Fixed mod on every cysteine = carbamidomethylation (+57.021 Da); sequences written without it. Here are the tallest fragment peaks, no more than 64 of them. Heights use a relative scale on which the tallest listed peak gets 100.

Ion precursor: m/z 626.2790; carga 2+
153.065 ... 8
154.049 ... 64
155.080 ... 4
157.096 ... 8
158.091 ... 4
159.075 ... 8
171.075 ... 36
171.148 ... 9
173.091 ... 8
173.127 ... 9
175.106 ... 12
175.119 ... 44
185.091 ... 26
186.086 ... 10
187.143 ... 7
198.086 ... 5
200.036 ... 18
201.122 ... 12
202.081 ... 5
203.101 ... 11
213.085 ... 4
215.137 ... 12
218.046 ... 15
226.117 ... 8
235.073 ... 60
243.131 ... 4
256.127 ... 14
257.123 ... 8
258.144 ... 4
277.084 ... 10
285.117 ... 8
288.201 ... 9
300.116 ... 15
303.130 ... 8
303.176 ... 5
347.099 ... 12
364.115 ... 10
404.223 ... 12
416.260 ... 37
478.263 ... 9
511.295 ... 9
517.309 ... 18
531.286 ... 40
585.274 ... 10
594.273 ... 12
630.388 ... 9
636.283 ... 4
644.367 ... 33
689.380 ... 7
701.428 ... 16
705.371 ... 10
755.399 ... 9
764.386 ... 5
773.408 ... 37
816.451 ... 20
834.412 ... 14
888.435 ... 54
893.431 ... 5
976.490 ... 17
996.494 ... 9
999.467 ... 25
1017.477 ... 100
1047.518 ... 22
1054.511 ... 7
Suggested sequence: SM[Oxidation]EDEIDQLR
Conf.: very strong, 99%
PTMs: oxidation on M2
Calculated mass: 1250.5449 Da
Precursor error: -1.1 ppm
Intensity explained: 52%
Cleavages seen: 8 of 9
Measured neutral mass: 1250.543 Da
Fragment assignments: 158.091 (y1-NH3), 171.075 (b2-CH4SO), 175.119 (y1), 215.137 (internal EI-CO), 235.073 (b2), 243.131 (internal EI), 277.084 (internal M[Oxidation]E), 288.201 (y2), 300.116 (b3-CH4SO), 364.115 (b3), 416.260 (y3), 531.286 (y4), 594.273 (precursor-CH4SO^2), 644.367 (y5), 755.399 (y6-H2O), 773.408 (y6), 888.435 (y7), 999.467 (y8-H2O), 1017.477 (y8)

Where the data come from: The sample was digested using trypsin. Recorded with HCD fragmentation (instrument: Q Exactive).